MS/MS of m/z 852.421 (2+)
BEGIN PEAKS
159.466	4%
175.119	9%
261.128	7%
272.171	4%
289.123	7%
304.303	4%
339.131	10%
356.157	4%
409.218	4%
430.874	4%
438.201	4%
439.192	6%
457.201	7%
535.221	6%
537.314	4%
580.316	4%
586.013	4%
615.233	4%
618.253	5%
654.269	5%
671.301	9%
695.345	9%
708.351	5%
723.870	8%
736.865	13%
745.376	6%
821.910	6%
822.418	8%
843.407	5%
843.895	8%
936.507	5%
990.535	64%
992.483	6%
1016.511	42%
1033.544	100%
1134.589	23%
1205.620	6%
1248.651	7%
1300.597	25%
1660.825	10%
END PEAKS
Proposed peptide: VDGPSNTPQLDK[Carbamyl]FSR (probable)
Modified residues: carbamylation on K12; Elemental formula: C72H114N22O26; Monoisotopic mass: 1702.8275 Da; Intensity explained: 57%; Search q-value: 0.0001
Annotation: 175.119: y_1+ | 356.157: internal GPSN | 409.218: y_3+ | 438.201: b_5-H2O+ | 580.316: y_4+ | 654.269: b_7-NH3+ | 671.301: b_7+ | 695.345: y_5+ | 708.351: y_12-NH3++ | 736.865: y_13-NH3++ | 745.376: y_13++ | 843.407: parent-H2O++ | 843.895: parent-NH3++ | 936.507: y_7+ | 992.483: b_10-NH3+ | 1016.511: y_8-NH3+ | 1033.544: y_8+ | 1134.589: y_9+ | 1248.651: y_10+

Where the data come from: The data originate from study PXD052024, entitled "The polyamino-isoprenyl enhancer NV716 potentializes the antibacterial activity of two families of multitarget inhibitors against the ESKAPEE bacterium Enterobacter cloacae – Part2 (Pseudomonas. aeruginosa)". Sampled organism(s): Pseudomonas aeruginosa BWHPSA046. Experimental condition: strain: PAO1; material: total cell lysate; extract: streptavidin enrichment of desthiobiotin-clicked proteins. Digested with trypsin. Tandem mass spectra were obtained on Q Exactive Plus. Processing: isotope clusters collapsed and converted to charge 1; other peaks left as measured.